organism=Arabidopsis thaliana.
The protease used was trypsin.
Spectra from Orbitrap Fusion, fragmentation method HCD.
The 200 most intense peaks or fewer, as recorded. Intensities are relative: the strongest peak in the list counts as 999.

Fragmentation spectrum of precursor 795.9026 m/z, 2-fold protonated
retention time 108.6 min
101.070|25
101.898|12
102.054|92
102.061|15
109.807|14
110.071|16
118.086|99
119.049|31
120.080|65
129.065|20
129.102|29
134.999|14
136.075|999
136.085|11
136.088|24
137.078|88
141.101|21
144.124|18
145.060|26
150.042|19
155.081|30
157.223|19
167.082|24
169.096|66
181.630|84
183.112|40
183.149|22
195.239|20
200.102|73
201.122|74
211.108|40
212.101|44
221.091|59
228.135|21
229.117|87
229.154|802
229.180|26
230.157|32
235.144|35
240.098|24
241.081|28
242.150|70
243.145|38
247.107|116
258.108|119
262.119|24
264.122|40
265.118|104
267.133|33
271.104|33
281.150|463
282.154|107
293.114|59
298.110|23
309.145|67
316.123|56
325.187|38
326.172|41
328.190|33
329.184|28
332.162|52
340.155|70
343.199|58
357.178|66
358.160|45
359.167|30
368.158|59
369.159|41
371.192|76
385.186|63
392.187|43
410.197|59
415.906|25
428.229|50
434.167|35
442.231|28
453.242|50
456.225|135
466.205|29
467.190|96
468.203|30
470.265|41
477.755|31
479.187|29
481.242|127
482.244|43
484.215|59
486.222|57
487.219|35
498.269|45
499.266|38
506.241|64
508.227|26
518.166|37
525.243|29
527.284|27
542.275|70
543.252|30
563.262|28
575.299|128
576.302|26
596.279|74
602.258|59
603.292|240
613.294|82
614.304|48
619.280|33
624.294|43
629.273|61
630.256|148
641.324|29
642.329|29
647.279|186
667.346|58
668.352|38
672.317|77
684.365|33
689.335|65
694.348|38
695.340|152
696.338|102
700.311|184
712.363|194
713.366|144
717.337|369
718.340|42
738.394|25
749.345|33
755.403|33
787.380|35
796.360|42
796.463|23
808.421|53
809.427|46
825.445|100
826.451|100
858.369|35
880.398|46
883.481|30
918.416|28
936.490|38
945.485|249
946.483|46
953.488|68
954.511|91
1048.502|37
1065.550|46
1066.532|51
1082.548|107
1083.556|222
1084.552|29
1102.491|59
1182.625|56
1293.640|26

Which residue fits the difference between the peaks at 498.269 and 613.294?
That is a gap of 115.025, so it matches aspartate (D) (residue mass 115.027).

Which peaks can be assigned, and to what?
118.09 is y1 | 281.15 is y2 | 410.20 is y3 | 129.07 is b2 | 200.10 is b3 | 385.19 is b5 | 498.27 is b6 | 613.29 is b7 | 712.36 is b8 | 825.45 is b9 | 1082.55 is b11 | 392.19 is y3-H2O | 749.35 is y6-NH3 | 368.16 is b5-NH3 | 481.24 is b6-NH3 | 694.35 is b8-H2O | 695.34 is b8-NH3 | 808.42 is b9-NH3 | 936.49 is b10-NH3 | 1293.64 is b13-NH3 | 101.07 is a2 | 684.37 is a8 | 787.38 is p-NH3 2+ | 357.18 is int. QEV | 358.16 is int. EVE | 371.19 is int. IQE | 442.23 is int. NLDV | 470.27 is int. VIQE | 486.22 is int. QEVE | 102.05 is imm(E) | 136.08 is imm(Y) | 137.08 is imm(Y) iso1 | 282.15 is y2 iso1 | 482.24 is b6-NH3 iso1 | 696.34 is b8-NH3 iso1 | 713.37 is b8 iso1 | 809.43 is b9-NH3 iso1 | 826.45 is b9 iso1

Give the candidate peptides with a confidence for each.
AGAANLDVIQEVEYV
Confidence in the match: 0.99